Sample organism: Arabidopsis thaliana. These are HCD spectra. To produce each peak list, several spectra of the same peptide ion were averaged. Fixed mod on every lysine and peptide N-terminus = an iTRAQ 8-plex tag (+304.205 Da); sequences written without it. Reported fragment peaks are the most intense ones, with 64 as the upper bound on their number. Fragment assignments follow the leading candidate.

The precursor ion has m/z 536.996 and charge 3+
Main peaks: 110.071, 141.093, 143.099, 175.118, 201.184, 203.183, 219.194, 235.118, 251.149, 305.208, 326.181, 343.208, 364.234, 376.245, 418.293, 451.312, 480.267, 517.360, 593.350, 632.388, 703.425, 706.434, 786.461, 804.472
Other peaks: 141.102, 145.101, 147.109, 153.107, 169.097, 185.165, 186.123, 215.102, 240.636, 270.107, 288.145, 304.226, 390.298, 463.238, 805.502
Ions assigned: y1 +R (175.118); y3 +PA (343.208); y4 +H (480.267); y4++ (240.636); y5 +L (593.350); y6 +L (706.434); y7 +V (805.502); b1 +L (418.293); b2 +V (517.360); b3 +D (632.388); b4 +A (703.425); b5 +T (804.472); y3-NH3 (326.181); y4-NH3 (463.238); b5-H2O (786.461); a1 (390.298); PA-CO internal (141.102); PA internal (169.097); VD internal (215.102); HP internal (235.118); LH internal (251.149); LLH internal (364.234); imm H (110.071); whole tag (305.208)
Rank 1: LVDATVLLHPAR
Confidence in the match: 0.99
Modified residues: only the fixed ones
Calculated monoisotopic mass: 1607.9666 Da